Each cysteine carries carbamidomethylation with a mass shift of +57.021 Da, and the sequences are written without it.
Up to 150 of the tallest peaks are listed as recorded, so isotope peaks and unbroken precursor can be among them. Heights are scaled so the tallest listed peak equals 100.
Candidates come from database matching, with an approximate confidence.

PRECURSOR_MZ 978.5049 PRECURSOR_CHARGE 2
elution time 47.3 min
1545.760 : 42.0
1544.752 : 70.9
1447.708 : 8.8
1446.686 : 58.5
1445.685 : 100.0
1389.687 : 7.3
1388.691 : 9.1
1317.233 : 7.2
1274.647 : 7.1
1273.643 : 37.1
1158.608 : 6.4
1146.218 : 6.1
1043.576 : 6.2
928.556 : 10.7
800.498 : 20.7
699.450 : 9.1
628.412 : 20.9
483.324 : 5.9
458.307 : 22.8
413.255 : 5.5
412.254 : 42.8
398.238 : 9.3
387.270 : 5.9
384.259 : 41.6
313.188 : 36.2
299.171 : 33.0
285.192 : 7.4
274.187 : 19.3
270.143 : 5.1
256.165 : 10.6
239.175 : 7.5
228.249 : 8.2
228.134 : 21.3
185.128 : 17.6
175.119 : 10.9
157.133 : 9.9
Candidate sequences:
1. ALAGVVGDN(+0.98)DDQTAGIAIVR (0.99)
Elemental formula: C82H138N24O31 | Mass error: -0.4 ppm | Explained intensity: 86% | Bond coverage: 16 of 19 | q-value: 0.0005 | Protein: Chaperonin GroEL (groEL, B8H163) | Location: 425-444 | Organism: Caulobacter vibrioides | Residues the ladder does not order: A1-L2, G7-D8, G15-I16
Ion assignments: y1 175.119; y2 274.187; y3 387.270; y4 458.307; y6 628.412; y7 699.450; y8 800.498; y9 928.556; y10 1043.576; y11 1158.608; y12 1273.643; y14 1445.685; y15 1544.752; b2 185.128; b3 256.165; b4 313.188; b5 412.254; a2 157.133; a4 285.192; a5 384.259; internal AGV 228.134; b5+i 413.255; y12+i 1274.647; y14+i 1446.686; y15+i 1545.760

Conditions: Sample: Caulobacter vibrioides. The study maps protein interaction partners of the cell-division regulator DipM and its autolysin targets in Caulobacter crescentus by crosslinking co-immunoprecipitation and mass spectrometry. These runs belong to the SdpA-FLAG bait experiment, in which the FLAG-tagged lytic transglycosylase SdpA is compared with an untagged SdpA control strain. Conditions of this sample: strain: NA1000 derivative; material: cells; extract: anti-FLAG co-immunoprecipitation after formaldehyde crosslinking. Peptides were generated by digestion with trypsin. Spectra from Q Exactive Plus, fragmentation method HCD.